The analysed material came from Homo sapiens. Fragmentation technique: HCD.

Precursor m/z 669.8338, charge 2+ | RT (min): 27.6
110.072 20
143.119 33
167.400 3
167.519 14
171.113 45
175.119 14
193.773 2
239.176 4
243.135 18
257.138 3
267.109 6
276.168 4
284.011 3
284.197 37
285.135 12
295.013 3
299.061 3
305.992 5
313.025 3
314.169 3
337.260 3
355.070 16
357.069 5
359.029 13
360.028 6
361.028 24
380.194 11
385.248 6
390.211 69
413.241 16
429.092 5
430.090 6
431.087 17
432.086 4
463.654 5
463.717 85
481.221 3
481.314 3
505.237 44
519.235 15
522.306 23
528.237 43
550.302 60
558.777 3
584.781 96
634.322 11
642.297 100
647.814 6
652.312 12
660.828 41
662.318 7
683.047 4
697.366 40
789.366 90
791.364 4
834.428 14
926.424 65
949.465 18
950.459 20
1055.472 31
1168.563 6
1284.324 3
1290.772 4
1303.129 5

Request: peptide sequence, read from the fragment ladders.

The 2+ precursor ion, m/z 669.8338, has neutral mass 1337.653 Da.

Reading the y ions from the C-terminus, with water plus a proton (19.018) as the start:
y1 175.119: +156.101 = R
y2 276.168: +101.049 = T
y3 390.211: +114.043 = N
y4 505.237: +115.026 = D
y5 642.297: +137.060 = H
y6 789.366: +147.069 = F
y7 926.424: +137.058 = H
y8 1055.472: +129.048 = E
y9 1168.563: +113.091 = L/I
Subtract the last y ion from the whole peptide (MH+): 170.10 = a gap, perhaps A + V, or G + L/I

b series, N-terminal end first, starting from the mass of a proton (1.007):
b2 171.113: +170.106 = a gap, perhaps A + V, or G + L/I
b3 284.197: +113.084 = L/I
b4 413.241: +129.044 = E
b5 550.302: +137.061 = H
b6 697.366: +147.064 = F
b7 834.428: +137.062 = H

Result: {170.106}LEHFHDNTR, incomplete where a mass is shown. Any L could be I.

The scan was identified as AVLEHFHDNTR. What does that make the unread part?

Gap 170.106 -> AV (170.106)
Its calculated mass is 1337.648 Da, and the precursor gives 1337.653.

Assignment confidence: firm, 99%
Peak labels: 175.119 -> y1; 276.168 -> y2; 390.211 -> y3; 505.237 -> y4; 642.297 -> y5; 789.366 -> y6; 926.424 -> y7; 463.717 -> y7^2+; 1055.472 -> y8; 528.237 -> y8^2+; 1168.563 -> y9; 584.781 -> y9^2+; 171.113 -> b2; 284.197 -> b3; 413.241 -> b4; 550.302 -> b5; 697.366 -> b6; 834.428 -> b7; 519.235 -> y8-H2O^2+; 143.119 -> a2; 385.248 -> a4; 522.306 -> a5; 660.828 -> precursor-H2O^2+; 243.135 -> int LE; 257.138 -> int HF-CO; 267.109 -> int EH; 285.135 -> int HF; 380.194 -> int LEH; 110.072 -> imm H